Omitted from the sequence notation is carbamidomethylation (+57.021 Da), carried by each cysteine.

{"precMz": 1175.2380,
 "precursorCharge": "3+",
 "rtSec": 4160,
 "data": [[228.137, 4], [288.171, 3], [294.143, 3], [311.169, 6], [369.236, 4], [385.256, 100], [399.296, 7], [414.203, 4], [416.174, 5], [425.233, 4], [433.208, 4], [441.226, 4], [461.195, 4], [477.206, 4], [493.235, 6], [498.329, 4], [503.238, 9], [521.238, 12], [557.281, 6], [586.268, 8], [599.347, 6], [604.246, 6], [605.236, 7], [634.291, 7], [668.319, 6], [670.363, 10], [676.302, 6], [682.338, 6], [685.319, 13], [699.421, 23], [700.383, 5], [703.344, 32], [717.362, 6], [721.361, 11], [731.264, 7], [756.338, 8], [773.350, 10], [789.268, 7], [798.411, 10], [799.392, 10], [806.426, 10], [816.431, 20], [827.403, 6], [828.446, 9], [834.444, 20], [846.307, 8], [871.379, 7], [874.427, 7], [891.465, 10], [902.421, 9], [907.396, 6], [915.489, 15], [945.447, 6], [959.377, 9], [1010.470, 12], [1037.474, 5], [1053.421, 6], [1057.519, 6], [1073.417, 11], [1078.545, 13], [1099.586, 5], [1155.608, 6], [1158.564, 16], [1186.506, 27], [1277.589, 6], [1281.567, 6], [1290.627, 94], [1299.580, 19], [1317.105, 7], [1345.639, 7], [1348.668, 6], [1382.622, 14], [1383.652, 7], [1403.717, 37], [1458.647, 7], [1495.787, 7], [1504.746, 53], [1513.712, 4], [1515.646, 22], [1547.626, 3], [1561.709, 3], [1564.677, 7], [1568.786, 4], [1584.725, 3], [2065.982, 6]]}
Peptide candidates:
1. TVSYNGVLGPECGTEDINLTLDPYSENSIPLR, 90%
Modified residues: only the fixed ones; Elemental formula: C152H239N39O55S; Calculated mass: 3522.6824 Da; Precursor error: +2.8 ppm; Cleavages seen: 13 of 31; Protein: Protein-glutamine gamma-glutamyltransferase 2 (Tgm2, P21981); Position in protein: 513-544; Protein's organism: Mus musculus; Observed mass: 3522.692 Da
Ions assigned:
385.256,y3
699.421,y6
828.446,y7
915.489,y8
1078.545,y9
1290.627,y11
1403.717,y12
1504.746,y13
1317.105,y23^2+
1345.639,y24^2+
721.361,b7
834.444,b8
891.465,b9
1277.589,b12
1564.677,b15
1158.564,y10-NH3
433.208,b4-H2O
703.344,b7-H2O
816.431,b8-H2O
874.427,b9-NH3

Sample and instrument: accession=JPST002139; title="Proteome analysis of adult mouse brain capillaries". The material is from Mus musculus. Experimental condition: time: adult. Peptides were produced with trypsin as the protease. Which instrument? TripleTOF 5600.